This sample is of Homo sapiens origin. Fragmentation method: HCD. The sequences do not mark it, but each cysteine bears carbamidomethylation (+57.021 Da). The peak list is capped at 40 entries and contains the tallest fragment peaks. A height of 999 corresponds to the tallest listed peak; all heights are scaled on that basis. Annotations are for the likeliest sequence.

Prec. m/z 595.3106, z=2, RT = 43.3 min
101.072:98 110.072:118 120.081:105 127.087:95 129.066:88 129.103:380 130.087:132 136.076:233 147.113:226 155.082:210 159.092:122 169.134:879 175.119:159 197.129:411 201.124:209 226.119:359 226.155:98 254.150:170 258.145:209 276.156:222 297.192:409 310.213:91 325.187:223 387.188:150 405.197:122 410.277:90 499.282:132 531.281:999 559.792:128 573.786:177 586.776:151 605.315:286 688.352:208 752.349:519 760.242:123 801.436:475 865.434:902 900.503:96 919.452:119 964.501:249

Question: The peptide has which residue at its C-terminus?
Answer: Lysine [K].

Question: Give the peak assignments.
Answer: 101.07 (a2), 127.09 (int(GP-CO)), 129.07 (b2), 129.10 (y1-H2O), 130.09 (y1-NH3), 147.11 (y1), 155.08 (int(GP)), 169.13 (int(PV-CO)), 197.13 (int(PV)), 201.12 (int(SI)), 226.12 (b3), 254.15 (int(GPV)), 258.15 (y2-H2O), 276.16 (y2), 297.19 (a4), 310.21 (int(PVI)), 325.19 (b4), 387.19 (y3-H2O), 405.20 (y3), 499.28 (y9-CH4SO^2), 531.28 (y9^2), 559.79 (y10^2), 605.32 (y5), 688.35 (y6-CH4SO), 752.35 (y6), 801.44 (y7-CH4SO), 865.43 (y7), 900.50 (y8-CH4SO), 964.50 (y8)

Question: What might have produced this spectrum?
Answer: AGPVIM(ox)SIEEK - 99%

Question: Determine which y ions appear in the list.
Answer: y1, y2, y3, y5, y6, y7, y8, y9 and y10.

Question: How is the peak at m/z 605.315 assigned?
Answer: The identity of the m/z 605.315 peak is y5: the last 5 residues (SIEEK), charge 1+.